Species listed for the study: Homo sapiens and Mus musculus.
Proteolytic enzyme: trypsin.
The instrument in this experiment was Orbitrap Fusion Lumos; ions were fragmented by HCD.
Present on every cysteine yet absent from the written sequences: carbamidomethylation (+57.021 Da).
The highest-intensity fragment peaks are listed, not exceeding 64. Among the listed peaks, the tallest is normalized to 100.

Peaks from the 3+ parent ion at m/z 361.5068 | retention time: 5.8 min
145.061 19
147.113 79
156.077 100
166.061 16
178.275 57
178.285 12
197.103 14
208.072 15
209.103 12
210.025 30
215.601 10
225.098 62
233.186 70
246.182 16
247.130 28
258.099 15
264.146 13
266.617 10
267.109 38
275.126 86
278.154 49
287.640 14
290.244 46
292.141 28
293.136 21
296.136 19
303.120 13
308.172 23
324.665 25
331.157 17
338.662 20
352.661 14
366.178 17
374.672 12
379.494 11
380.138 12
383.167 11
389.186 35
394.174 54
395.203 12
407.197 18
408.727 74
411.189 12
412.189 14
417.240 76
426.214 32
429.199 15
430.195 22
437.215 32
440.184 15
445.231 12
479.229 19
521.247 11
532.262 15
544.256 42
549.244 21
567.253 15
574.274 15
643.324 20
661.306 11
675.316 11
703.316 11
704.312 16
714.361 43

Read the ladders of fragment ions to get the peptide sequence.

Precursor at m/z 361.5068 and 3+, hence neutral mass 1081.499 Da.

Starting from water plus a proton (19.018), the y series reads from the C-terminus:
y1 147.113: +128.095 = K
y2 278.154: +131.041 = M
y3 407.197: +129.043 = E
y4 544.256: +137.059 = H
y5 643.324: +99.068 = V
y6 714.361: +71.037 = A
Whole peptide (MH+) minus the last y ion: 368.14 = an unread stretch

Take a proton (1.007) as the start and read the b series from the N-terminus:
b2 145.061: +144.054 = possibly G + S (order not shown)
b 440.184: +295.123 = an unread stretch

Between the cleavages of b 145.061 and y 714.361, by the precursor mass: 224.09 = possibly H + S (order not shown)

Together the steps give [144.054 Da][224.09 Da]AVHEMK, with each open stretch written as its mass.

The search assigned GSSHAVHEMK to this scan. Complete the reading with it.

144.054 Da is GS, whose residues add up to 144.053.
224.09 Da is SH, whose residues add up to 224.091.
The peptide's calculated mass is 1081.497 Da.

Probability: 99%
What each peak is:
145.061 → b2
147.113 → y1
278.154 → y2
296.136 → SHA internal
308.172 → HAV internal
338.662 → b7^2
366.178 → VHE internal
383.167 → SSHA internal
389.186 → y3-H2O
394.174 → b8-H2O^2
395.203 → SHAV internal
407.197 → y3
426.214 → y7^2
437.215 → AVHE internal
440.184 → b5
445.231 → HAVH internal
521.247 → b6-H2O
544.256 → y4
643.324 → y5
714.361 → y6